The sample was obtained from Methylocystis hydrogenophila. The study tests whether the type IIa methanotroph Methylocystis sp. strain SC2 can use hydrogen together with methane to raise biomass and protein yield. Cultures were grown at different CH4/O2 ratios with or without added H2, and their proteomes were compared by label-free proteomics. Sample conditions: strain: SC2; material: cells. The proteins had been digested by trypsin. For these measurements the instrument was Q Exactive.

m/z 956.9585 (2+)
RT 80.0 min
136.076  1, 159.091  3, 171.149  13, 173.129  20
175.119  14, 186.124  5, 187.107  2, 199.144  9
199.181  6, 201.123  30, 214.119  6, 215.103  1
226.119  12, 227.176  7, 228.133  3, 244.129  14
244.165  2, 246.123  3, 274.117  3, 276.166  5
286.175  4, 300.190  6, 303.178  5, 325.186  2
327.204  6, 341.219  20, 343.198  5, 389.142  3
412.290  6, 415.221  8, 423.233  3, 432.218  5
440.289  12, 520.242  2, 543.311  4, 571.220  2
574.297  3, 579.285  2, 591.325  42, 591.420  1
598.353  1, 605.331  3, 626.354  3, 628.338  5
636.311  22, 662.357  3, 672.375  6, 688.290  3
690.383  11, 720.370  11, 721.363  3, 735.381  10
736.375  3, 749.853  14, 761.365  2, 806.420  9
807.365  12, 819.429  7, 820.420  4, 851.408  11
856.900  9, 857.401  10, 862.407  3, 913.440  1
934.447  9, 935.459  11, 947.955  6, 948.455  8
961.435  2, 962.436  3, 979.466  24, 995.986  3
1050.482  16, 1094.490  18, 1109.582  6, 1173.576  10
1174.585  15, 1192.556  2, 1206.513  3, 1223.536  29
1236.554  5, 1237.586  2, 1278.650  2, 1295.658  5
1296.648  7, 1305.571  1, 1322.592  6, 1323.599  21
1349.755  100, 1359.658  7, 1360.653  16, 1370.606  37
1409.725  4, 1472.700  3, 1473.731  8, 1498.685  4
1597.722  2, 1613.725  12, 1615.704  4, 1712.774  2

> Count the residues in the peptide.
It contains 16 residues.

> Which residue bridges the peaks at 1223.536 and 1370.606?
The residue mass of phenylalanine (F) is 147.068, which matches the gap of 147.070.

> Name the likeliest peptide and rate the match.
1. SLVDKFEDQMEPAFTR (almost certain, 99%)

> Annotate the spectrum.
a2: 173.129
y1: 175.119
internal VD-28: 187.107
b2: 201.123
internal VD: 215.103
internal DK: 244.129
y2: 276.166
b3: 300.190
internal VDK: 343.198
b4: 415.221
y3: 423.233
internal DKFE: 520.242
b5: 543.311
y5-17: 574.297
y5: 591.325
b6-18: 672.375
b6: 690.383
y6: 720.370
y12^2: 749.853
y13^2: 807.365
b7: 819.429
y7: 851.408
y14^2: 856.900
y14^2 isotope: 857.401
y15^2: 913.440
b8: 934.447
prec-18^2: 947.955
prec-17^2: 948.455
y8-17: 962.436
y8: 979.466
y9: 1094.490
y10-17: 1206.513
y10: 1223.536
b11-17: 1305.571
b11: 1322.592
y11: 1370.606
y12: 1498.685
y13: 1613.725
Further peaks fit a co-eluting peptide: IINVIGEPVDEAGPM[Oxidation]LTK/2 at m/z 956.50, with b2 227.176, b3 341.219, b4 440.289, y5 605.331, y6 662.357, y11 1173.576